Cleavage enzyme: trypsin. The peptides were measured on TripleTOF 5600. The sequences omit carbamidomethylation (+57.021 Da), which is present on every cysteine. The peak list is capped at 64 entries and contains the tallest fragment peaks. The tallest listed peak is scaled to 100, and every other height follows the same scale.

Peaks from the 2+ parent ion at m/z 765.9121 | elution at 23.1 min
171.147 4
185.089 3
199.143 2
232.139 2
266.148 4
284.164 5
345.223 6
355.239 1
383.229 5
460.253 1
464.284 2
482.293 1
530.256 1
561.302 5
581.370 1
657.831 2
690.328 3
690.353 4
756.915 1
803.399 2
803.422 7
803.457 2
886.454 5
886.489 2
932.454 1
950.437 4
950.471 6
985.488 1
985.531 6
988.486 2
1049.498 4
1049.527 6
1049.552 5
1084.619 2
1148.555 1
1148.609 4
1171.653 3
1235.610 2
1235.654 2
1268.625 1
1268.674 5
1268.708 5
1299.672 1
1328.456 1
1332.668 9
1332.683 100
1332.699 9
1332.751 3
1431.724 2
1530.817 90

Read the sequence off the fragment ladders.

Neutral mass 1529.810 Da (precursor m/z 765.9121, 2+).

Take water plus a proton (19.018) as the start and read the y series from the C-terminus:
y2 232.139: +213.121 = possibly G + R, or N + V
y3 345.223: +113.084 = L/I
y4 460.253: +115.030 = D
y5 561.302: +101.049 = T
y6 690.353: +129.051 = E
y7 803.422: +113.069 = L/I
y8 950.471: +147.049 = M(+15.99)
y9 1049.527: +99.056 = V
y10 1148.609: +99.082 = V
y12 1332.683: +184.074 = possibly P + S
From the last y ion to the intact peptide (MH+): 198.13 = possibly V + V

b ladder from the N-terminus, baseline proton = 1.007:
b2 199.143: +198.136 = possibly V + V
b4 383.229: +184.086 = possibly P + S
b5 482.293: +99.064 = V
b6 581.370: +99.077 = V
b 1299.672: +718.302 = an open gap
Between the last b ion and the whole peptide (MH+ - H2O): 213.13 = possibly G + R

Result: [gap 198.136][gap 184.086]VVM[+15.9949]LETDL[gap 213.121], incomplete where a mass is shown. I and L are not distinguished.

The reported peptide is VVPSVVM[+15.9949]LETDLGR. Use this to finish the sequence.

198.136 = VV (calculated 198.137)
184.086 = PS (calculated 184.085)
213.121 = GR (calculated 213.123)
Peptide mass: 1529.812 Da (calculated).

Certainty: 99%
Explained peaks: 232.139 = y2 | 345.223 = y3 | 460.253 = y4 | 561.302 = y5 | 690.353 = y6 | 803.422 = y7 | 950.471 = y8 | 1049.527 = y9 | 1148.609 = y10 | 1235.610 = y11 | 1332.683 = y12 | 1431.724 = y13 | 199.143 = b2 | 383.229 = b4 | 482.293 = b5 | 581.370 = b6 | 1299.672 = b12 | 932.454 = y8-H2O | 985.531 = y9-CH4SO | 1268.674 = y12-CH4SO | 657.831 = y12-H2O^2 | 464.284 = b5-H2O | 171.147 = a2 | 756.915 = prec-H2O^2 | 1530.817 = prec